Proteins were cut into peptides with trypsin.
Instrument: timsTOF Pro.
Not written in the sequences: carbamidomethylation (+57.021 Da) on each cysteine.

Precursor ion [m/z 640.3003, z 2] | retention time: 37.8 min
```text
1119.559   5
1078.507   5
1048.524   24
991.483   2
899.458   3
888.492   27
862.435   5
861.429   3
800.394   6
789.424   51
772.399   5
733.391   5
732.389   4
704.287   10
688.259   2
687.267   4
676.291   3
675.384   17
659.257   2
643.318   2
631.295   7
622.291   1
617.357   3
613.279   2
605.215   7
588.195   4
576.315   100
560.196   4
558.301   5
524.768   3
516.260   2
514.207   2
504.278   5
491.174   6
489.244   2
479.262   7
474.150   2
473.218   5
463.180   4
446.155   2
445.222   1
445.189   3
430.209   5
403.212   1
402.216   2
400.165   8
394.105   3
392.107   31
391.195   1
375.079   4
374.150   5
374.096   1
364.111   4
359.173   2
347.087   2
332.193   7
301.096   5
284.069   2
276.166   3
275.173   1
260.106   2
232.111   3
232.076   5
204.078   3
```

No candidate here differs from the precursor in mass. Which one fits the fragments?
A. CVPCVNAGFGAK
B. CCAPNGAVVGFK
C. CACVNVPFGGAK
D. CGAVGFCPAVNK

Answer: C (CACVNVPFGGAK).

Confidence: 99%
Interpreted peaks:
- 275.173: y3
- 332.193: y4
- 479.262: y5
- 576.315: y6
- 675.384: y7
- 789.424: y8
- 888.492: y9
- 1048.524: y10
- 524.768: y10++
- 1119.559: y11
- 232.076: b2
- 392.107: b3
- 491.174: b4
- 605.215: b5
- 704.287: b6
- 772.399: y8-NH3
- 516.260: y10-NH3++
- 374.096: b3-H2O
- 588.195: b5-NH3
- 687.267: b6-NH3
- 204.078: a2
- 364.111: a3
- 463.180: a4
- 676.291: a6
- 631.295: precursor-H2O++
- 232.111: internal CV-CO
- 260.106: internal CV
- 359.173: internal PFGG
- 374.150: internal CVN
- 430.209: internal PFGGA
- 445.189: internal ACVN
- 473.218: internal CVNV